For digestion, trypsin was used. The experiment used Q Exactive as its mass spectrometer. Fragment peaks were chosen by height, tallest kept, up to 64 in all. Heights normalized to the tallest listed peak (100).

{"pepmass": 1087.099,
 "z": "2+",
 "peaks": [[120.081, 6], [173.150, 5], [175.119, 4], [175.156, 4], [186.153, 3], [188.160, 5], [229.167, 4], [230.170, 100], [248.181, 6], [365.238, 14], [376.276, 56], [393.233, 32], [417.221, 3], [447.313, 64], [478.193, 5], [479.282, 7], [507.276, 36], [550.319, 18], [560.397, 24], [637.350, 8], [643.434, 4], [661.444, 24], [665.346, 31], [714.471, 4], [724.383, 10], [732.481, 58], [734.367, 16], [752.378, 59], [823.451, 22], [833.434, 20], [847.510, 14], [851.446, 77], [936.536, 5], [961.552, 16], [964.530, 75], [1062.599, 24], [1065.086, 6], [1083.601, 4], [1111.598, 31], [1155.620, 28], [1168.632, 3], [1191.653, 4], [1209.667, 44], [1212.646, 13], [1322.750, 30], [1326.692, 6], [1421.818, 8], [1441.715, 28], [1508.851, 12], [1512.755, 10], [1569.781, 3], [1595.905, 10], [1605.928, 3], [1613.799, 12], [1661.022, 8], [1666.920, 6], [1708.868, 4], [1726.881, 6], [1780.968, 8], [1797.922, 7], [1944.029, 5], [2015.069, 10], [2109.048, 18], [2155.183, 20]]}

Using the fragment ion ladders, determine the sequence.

Precursor (2+) at m/z 1087.099: neutral mass 2172.183 Da.

We read the y series from the C-terminus, starting from water plus a proton (19.018):
y1 376.276: +357.258 = K(+229.16)
y2 447.313: +71.037 = A
y3 560.397: +113.084 = L/I
y4 661.444: +101.047 = T
y5 732.481: +71.037 = A
y6 847.510: +115.029 = D
y7 961.552: +114.042 = N
y8 1062.599: +101.047 = T
y9 1209.667: +147.068 = F
y10 1322.750: +113.083 = L/I
y11 1421.818: +99.068 = V
y12 1508.851: +87.033 = S
y14 1666.920: +158.069 = a gap that may be A + S, or G + T (this step gives no order)
y15 1780.968: +114.048 = N
Subtracting the last y ion from MH+: 392.22 = Y with the terminal +229.16

Here is the b series, read from the N-terminus and starting from a proton (1.007):
b1 393.233: +392.226 = Y with the terminal +229.16
b2 507.276: +114.043 = N
b4 665.346: +158.070 = a gap that may be A + S, or G + T (this step gives no order)
b5 752.378: +87.032 = S
b6 851.446: +99.068 = V
b7 964.530: +113.084 = L/I
b8 1111.598: +147.068 = F
b9 1212.646: +101.048 = T
b10 1326.692: +114.046 = N
b11 1441.715: +115.023 = D
b12 1512.755: +71.040 = A
b13 1613.799: +101.044 = T
b14 1726.881: +113.082 = L/I
b15 1797.922: +71.041 = A
From the last b ion to the whole peptide (MH+, less water): 357.26 = K(+229.16)

The steps fix [+229.1629]-YN[158.070 Da]SVLFTNDATLAK[+229.1629], where a mass stands for residues that they leave open. L is written for L/I.

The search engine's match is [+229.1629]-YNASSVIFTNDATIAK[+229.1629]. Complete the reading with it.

158.070: AS, 158.069 by calculation
Whole peptide: calculated 2172.183 Da, measured 2172.183.

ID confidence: near certain
Annotation:
230.17: whole tag
851.45: b6
964.53: b7
447.31: y2
752.38: b5
732.48: y5
376.28: y1
1209.67: y9
507.28: b2
393.23: b1
665.35: b4
1111.60: b8
1322.75: y10
1441.72: b11
661.44: y4
560.40: y3
1062.60: y8
823.45: a6
833.43: b6-H2O
550.32: a3
734.37: b5-H2O
961.55: y7
847.51: y6
365.24: a1
1212.65: b9
1508.85: y12
1613.80: b13
724.38: a5
1512.76: b12
1421.82: y11
1780.97: y15
637.35: a4
479.28: a2
1797.92: b15
120.08: Imm-F
1726.88: b14
1666.92: y14
1326.69: b10
936.54: a7
478.19: int(FTND)
643.43: y4-H2O
1083.60: a8
1191.65: y9-H2O
1708.87: b14-H2O
714.47: y5-H2O